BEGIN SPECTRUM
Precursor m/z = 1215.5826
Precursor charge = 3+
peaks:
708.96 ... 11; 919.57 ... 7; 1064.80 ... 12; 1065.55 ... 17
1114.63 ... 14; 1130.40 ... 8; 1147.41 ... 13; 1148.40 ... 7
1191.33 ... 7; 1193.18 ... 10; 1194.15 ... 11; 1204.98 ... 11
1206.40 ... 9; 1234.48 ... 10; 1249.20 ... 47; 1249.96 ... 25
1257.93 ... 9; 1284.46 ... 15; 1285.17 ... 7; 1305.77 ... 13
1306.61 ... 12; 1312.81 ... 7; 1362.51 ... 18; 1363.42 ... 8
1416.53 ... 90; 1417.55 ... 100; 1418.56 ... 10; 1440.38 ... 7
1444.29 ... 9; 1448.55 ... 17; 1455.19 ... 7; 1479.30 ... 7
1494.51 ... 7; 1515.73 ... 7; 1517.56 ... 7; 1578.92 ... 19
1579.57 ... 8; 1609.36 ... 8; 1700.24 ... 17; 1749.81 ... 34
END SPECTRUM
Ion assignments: 1416.53 y_12; 708.96 y_12²⁺; 1515.73 y_13; 1249.20 y_21²⁺; 1305.77 y_22²⁺; 1444.29 y_24²⁺; 1494.51 y_25²⁺; 1609.36 y_27²⁺; 1147.41 b_10; 1234.48 b_11; 1065.55 b_18²⁺; 1312.81 b_22²⁺; 1448.55 b_25²⁺; 1578.92 b_27²⁺; 1700.24 b_29²⁺; 1749.81 b_30²⁺; 1130.40 b_10-NH3; 1362.51 b_12 or y_23²⁺; 1148.40 b_10 iso1; 1417.55 y_12 iso1
Leading candidate: ENLANDTYLLSQMDN[Deamidated]DQYVPIWTVANFNQVK (less likely, 25%); or ENLANDTYLLSQMDNDQYVPIWTVANFNQVK selected as M+1 (less likely, 15%); or EN[Deamidated]LANDTYLLSQMDNDQYVPIWTVANFNQVK (less likely, 15%); or ENLAN[Deamidated]DTYLLSQMDNDQYVPIWTVANFNQVK (less likely, 10%); or none of these (less likely, 35%)

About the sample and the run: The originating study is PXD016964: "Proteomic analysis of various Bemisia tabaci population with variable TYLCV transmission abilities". This one is from Bemisia tabaci. Recorded for this sample: material: whole adult insects; medium: cotton seedlings. Protein digestion was performed with trypsin. Instrument of acquisition: LTQ Orbitrap Velos. MS2 resolution: low (0.5 m/z tolerance).